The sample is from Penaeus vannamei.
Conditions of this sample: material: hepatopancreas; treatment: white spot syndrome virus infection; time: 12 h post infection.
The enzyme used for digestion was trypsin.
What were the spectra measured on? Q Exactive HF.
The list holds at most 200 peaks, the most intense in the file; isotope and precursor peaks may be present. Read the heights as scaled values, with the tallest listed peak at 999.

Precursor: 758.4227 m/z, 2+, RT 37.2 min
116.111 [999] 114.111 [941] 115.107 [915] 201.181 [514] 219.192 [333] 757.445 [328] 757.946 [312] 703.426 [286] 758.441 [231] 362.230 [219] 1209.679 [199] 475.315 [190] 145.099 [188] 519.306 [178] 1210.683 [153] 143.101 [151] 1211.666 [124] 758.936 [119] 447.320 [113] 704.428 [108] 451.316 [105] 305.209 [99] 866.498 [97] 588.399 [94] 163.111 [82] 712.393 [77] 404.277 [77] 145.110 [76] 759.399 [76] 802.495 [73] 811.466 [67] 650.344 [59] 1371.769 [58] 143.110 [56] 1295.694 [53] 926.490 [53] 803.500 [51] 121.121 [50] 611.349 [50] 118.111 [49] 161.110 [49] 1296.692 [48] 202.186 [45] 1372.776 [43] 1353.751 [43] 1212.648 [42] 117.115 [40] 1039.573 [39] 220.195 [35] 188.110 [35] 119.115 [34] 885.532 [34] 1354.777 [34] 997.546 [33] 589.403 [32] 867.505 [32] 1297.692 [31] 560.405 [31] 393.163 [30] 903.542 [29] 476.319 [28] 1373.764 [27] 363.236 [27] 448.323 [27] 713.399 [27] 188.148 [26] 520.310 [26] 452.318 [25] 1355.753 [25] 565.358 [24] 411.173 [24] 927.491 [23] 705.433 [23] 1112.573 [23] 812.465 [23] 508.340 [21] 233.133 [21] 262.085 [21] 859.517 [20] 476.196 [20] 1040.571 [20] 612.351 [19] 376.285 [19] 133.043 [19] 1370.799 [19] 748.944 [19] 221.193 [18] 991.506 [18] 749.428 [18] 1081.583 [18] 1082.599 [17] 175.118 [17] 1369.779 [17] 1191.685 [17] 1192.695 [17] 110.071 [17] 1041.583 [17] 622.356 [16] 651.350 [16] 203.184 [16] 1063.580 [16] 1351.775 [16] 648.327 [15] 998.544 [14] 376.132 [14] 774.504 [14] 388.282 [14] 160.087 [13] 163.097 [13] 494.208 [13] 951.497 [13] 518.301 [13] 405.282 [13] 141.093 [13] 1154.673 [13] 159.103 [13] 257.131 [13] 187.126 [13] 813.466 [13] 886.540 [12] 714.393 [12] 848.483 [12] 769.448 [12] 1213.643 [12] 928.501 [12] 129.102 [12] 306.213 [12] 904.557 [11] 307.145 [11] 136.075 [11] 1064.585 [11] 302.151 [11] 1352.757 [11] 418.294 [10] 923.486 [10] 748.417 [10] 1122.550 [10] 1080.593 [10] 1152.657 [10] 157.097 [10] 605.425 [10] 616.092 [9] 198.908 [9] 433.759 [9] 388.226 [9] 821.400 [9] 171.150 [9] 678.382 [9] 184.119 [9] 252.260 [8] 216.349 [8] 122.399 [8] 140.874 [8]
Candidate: (+304.21)-VDMPGFGGK(+304.21)
Confidence in the match: 90%
Lower-ranked matches: none
Mods: an iTRAQ 8-plex tag on the N-terminus and an iTRAQ 8-plex tag on K9
Formula: C54[13C]14H110N16[15N]2O18S
Calculated mass: 1514.8377 Da
Error: -4.5 ppm
Bonds covered: 7 of 8
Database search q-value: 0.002
Protein's organism: Penaeus vannamei
Precursor neutral mass: 1514.831 Da
Peaks accounted for:
- reporter ion, 114.111
- reporter ion, 115.107
- reporter ion, 116.111
- reporter ion, 117.115
- reporter ion, 118.111
- reporter ion, 119.115
- reporter ion, 121.121
- intact tag, 305.209
- intact tag M+1, 306.213
- a1, 376.285
- b1, 404.277
- b1 M+1, 405.282
- y6(2+), 433.759
- y1, 451.316
- y1 M+1, 452.318
- y2, 508.340
- b2, 519.306
- b2 M+1, 520.310
- y3, 565.358
- a3, 622.356
- b3, 650.344
- b3 M+1, 651.350
- precursor-H2O(2+), 749.428
- y5, 769.448
- y6, 866.498
- y6 M+1, 867.505
- a6, 923.486
- b6, 951.497
- y7, 997.546
- y7 M+1, 998.544
- y8, 1112.573
Probable second peptide in the scan: (+304.21)-GLLDVTC(+57.02)K(+304.21), charge 2, m/z 757.44; its peaks: b2 475.315, b3 588.399, y2 611.349, b4 703.426, y3 712.393, b5 802.495, y4 811.466, b6 903.542, y5 926.490, y6 1039.573, y7 1152.657